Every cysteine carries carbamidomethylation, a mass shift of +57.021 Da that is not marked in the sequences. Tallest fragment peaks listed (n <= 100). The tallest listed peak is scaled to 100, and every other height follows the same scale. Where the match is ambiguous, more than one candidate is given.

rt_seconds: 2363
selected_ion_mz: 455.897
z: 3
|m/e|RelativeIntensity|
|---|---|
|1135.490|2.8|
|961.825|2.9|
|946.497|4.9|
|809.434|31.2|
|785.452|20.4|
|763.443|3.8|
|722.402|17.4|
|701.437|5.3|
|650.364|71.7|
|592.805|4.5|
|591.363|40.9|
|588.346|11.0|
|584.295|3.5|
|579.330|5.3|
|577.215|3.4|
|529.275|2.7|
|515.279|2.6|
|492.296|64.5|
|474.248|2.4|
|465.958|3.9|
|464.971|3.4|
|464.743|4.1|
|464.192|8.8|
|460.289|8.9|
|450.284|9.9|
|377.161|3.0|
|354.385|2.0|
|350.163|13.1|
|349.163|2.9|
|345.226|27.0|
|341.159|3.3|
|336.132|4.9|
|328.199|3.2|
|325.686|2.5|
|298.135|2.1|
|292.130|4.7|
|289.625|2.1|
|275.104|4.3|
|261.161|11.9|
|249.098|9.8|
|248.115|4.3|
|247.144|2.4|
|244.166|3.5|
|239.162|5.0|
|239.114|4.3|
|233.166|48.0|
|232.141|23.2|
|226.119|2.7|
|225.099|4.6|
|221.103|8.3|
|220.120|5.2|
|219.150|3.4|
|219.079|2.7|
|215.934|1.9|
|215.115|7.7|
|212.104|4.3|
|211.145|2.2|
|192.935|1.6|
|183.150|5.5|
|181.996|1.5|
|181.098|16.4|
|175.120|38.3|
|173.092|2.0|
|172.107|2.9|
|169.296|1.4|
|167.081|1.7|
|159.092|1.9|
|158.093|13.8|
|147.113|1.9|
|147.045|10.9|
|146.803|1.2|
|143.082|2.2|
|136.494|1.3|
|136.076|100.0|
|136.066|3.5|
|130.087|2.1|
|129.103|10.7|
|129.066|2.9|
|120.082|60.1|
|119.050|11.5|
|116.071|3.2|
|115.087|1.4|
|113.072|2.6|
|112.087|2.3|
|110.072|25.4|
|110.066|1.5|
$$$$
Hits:
- YQQHSMVFLGR	0.99
PTMs: none
Chemical formula: C61H92N18O16S
Cleavages seen: 9 of 10
Stretches of unproven order: Y1-Q2
What each peak is: Y immonium = 136.076; y4 = 492.296; F immonium = 120.082; internal FL-CO = 233.166; y5 = 591.363; y1 = 175.120; y7 = 809.434; y3 = 345.226; H immonium = 110.072; y2 = 232.141; y6 = 722.402; y1-NH3 = 158.093; internal FL = 261.161; y2-NH3 = 215.115; y8 = 946.497; b2 = 292.130; internal HS = 225.099; y10-H2O++ = 592.805; b2-NH3 = 275.104; y8-H2O++ = 464.743; internal VF-CO = 219.150; y3-NH3 = 328.199; internal SM = 219.079; internal VF = 247.144; R-NH3 immonium = 112.087

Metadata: The sample under study is from Homo sapiens. Enzyme: trypsin. Fragmentation | HCD.